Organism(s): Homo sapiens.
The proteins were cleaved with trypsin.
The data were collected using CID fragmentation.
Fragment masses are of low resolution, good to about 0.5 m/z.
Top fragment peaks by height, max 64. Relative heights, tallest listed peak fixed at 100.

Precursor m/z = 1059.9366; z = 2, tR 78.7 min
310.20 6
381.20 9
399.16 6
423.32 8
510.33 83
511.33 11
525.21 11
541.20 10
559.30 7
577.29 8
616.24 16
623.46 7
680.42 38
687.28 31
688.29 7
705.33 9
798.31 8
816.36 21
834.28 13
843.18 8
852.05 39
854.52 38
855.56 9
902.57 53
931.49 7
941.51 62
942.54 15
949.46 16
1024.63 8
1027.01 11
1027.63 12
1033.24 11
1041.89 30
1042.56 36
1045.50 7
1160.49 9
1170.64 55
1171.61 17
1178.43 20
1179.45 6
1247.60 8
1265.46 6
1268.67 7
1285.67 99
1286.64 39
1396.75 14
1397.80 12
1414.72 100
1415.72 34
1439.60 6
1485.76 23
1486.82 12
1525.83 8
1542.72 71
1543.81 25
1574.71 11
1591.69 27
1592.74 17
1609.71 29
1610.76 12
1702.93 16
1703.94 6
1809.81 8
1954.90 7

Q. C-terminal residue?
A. K, lysine.

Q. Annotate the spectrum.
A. 1414.72 = y12, 1285.67 = y11, 510.33 = y4, 1542.72 = y14, 941.51 = y8, 1170.64 = y10, 902.57 = y16²⁺, 852.05 = y15²⁺, 1286.64 = y11 M+1, 680.42 = y6, 854.52 = y7, 1415.72 = y12 M+1, 687.28 = b7-H2O, 1609.71 = b15, 1591.69 = b15-H2O, 1543.81 = y14 M+1, 1485.76 = y13, 816.36 = b8-H2O, 1178.43 = b11, 1171.61 = y10 M+1, 1592.74 = b15-H2O M+1, 616.24 = b6-H2O, 1702.93 = y15, 949.46 = b9, 942.54 = y8 M+1, 1396.75 = y12-H2O, 834.28 = b8, 1397.80 = y12-H2O M+1, 1486.82 = y13 M+1, 1610.76 = b15 M+1, 511.33 = y4 M+1, 855.56 = y7 M+1, 1160.49 = b11-H2O, 705.33 = b7, 843.18 = y15-H2O²⁺, 1247.60 = b12-H2O, 423.32 = y3, 1809.81 = b17, 577.29 = b5, 1268.67 = y11-NH3, 931.49 = b9-H2O, 559.30 = b5-H2O, 623.46 = y5, 1954.90 = b18-H2O, 1045.50 = b10-H2O, 399.16 = b4-H2O, 1703.94 = y15 M+1, 1179.45 = b11 M+1, 1439.60 = b13, 1265.46 = b12, 310.20 = y2

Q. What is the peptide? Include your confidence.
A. EGETC[Carbamidomethyl]GAEDNDSC[Propionamide]GISLYK - probable

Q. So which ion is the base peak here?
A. That peak, m/z 1414.72, is y12: the last 12 residues (EDNDSCGISLYK), charge 1+.

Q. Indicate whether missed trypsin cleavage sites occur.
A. Count: 0.

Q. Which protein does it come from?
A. Fibulin-2 (FBLN2, P98095), residues 498 to 516.